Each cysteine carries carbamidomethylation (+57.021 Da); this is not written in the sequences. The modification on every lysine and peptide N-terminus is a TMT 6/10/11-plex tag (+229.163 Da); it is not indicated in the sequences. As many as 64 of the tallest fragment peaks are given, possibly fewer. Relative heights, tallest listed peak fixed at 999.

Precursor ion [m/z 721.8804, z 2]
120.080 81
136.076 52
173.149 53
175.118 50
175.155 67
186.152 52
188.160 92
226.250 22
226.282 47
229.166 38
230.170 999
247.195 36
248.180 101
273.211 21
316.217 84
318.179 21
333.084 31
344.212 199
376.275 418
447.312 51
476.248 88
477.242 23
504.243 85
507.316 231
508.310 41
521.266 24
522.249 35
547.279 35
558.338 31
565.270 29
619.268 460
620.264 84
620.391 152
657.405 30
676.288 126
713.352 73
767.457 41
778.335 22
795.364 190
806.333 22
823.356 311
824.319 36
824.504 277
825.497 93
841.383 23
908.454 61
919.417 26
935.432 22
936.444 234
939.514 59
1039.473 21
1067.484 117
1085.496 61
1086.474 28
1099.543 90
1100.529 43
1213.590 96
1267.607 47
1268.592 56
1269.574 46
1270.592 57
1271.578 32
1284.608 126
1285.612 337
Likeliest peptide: NCDGFLMK
Confidence: 99%
Mods: only the fixed ones | Calculated monoisotopic mass: 1441.7463 Da | Matched intensity: 61% | Cleavages seen: 7 of 7 | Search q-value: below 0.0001 | Protein's organism: Homo sapiens | Observed mass: 1441.746 Da | Order not fixed by the main ion series: none
Peaks accounted for: 120.080: immonium F | 230.170: tag ion | 316.217: a(1) | 318.179: GFL internal | 333.084: CDG internal | 344.212: b(1) | 376.275: y(1) | 476.248: a(2) | 504.243: b(2) | 507.316: y(2) | 619.268: b(3) | 620.391: y(3) | 676.288: b(4) | 767.457: y(4) | 795.364: a(5) | 806.333: b(5)-NH3 | 823.356: b(5) | 919.417: b(6)-NH3 | 936.444: b(6) | 939.514: y(6) | 1067.484: b(7) | 1099.543: y(7)

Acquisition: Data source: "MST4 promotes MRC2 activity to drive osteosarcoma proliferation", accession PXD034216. The sample is from Homo sapiens. Conditions of this sample: strain: SaOS-2; material: osteosarcoma cells; tmt mix: MST4 overexpression and empty vector control, three replicates each. Protein digestion was performed with trypsin. MS2 spectra: HCD, acquired on Orbitrap Fusion.